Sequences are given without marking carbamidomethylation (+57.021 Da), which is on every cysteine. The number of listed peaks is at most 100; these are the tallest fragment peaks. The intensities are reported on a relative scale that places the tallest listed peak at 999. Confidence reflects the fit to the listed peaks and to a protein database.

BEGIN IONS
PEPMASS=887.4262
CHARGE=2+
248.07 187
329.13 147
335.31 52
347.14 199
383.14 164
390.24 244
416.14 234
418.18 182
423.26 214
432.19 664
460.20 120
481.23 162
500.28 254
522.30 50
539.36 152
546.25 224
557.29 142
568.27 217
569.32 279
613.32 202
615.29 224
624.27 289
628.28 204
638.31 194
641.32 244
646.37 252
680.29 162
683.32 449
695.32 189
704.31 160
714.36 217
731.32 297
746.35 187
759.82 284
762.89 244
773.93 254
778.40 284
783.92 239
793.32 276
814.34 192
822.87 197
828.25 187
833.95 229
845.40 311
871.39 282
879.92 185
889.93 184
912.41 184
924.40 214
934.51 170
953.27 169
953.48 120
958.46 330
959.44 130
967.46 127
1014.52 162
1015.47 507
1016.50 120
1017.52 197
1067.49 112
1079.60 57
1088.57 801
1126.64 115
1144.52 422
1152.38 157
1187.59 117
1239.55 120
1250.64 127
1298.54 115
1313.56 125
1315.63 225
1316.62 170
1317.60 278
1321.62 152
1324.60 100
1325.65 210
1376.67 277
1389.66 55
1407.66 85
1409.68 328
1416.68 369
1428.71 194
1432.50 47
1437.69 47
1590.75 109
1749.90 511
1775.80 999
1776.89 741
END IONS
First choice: VSCLGLEGNLQGNPCR
How sure: 90%
PTMs: only the fixed ones; Monoisotopic mass: 1772.8298 Da; Mass error: +4.5 ppm; Taxon: Mus musculus; Measured neutral mass: 1772.838 Da
Peak annotations:
1015.47	y9
1144.52	y10
958.46	y8
1409.68	y13-18
731.32	y6
546.25	y4
714.36	y13(2+)
347.14	b3
912.41	b9-18
329.13	b3-18

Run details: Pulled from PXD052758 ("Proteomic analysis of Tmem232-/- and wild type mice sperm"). The sample derives from Mus musculus. Recorded for this sample: material: sperm from caudal epididymis; time: 8 weeks old; multiplexed genotypes: Tmem232 knockout and wild type. Enzymatic digestion was performed using trypsin. The instrument in this experiment was timsTOF Pro. Peaks come from MaxQuant's processed lists, in which most multiply charged fragments are given as 1+.